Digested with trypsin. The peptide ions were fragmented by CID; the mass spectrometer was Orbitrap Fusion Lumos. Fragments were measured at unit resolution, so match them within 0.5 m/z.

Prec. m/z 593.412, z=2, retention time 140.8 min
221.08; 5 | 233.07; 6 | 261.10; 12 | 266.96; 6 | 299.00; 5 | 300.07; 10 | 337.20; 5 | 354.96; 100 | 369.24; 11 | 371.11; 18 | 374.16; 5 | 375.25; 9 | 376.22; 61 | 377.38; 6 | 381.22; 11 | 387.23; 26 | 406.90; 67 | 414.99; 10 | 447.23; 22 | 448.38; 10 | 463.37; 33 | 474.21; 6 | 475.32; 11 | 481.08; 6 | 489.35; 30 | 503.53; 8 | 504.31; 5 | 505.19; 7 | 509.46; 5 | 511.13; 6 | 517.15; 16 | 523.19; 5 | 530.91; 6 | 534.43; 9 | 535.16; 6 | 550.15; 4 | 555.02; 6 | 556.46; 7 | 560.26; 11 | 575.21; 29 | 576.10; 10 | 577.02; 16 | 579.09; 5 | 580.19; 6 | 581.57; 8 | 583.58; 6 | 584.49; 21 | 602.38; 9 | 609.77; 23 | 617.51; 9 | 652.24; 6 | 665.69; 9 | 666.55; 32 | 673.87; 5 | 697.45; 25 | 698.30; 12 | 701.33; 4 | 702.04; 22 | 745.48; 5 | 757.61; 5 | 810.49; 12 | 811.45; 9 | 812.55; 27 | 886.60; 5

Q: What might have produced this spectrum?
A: LFLPLILK[TMT6plex]
How sure: highly likely, 95%

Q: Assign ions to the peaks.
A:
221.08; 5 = n/a | 233.07; 6 = a2 | 261.10; 12 = b2 | 266.96; 6 = n/a | 299.00; 5 = n/a | 300.07; 10 = n/a | 337.20; 5 = n/a | 354.96; 100 = n/a | 369.24; 11 = n/a | 371.11; 18 = n/a | 374.16; 5 = b3 | 375.25; 9 = n/a | 376.22; 61 = y1 | 377.38; 6 = y1+i | 381.22; 11 = n/a | 387.23; 26 = n/a | 406.90; 67 = y5(2+) | 414.99; 10 = n/a | 447.23; 22 = n/a | 448.38; 10 = n/a | 463.37; 33 = y6(2+) | 474.21; 6 = n/a | 475.32; 11 = n/a | 481.08; 6 = n/a | 489.35; 30 = y2 | 503.53; 8 = n/a | 504.31; 5 = n/a | 505.19; 7 = n/a | 509.46; 5 = n/a | 511.13; 6 = n/a | 517.15; 16 = n/a | 523.19; 5 = n/a | 530.91; 6 = n/a | 534.43; 9 = n/a | 535.16; 6 = n/a | 550.15; 4 = n/a | 555.02; 6 = n/a | 556.46; 7 = n/a | 560.26; 11 = n/a | 575.21; 29 = n/a | 576.10; 10 = n/a | 577.02; 16 = n/a | 579.09; 5 = n/a | 580.19; 6 = n/a | 581.57; 8 = n/a | 583.58; 6 = n/a | 584.49; 21 = n/a | 602.38; 9 = y3 | 609.77; 23 = n/a | 617.51; 9 = n/a | 652.24; 6 = n/a | 665.69; 9 = n/a | 666.55; 32 = n/a | 673.87; 5 = n/a | 697.45; 25 = b6 | 698.30; 12 = b6+i | 701.33; 4 = n/a | 702.04; 22 = n/a | 745.48; 5 = n/a | 757.61; 5 = n/a | 810.49; 12 = b7 | 811.45; 9 = n/a | 812.55; 27 = y5 | 886.60; 5 = n/a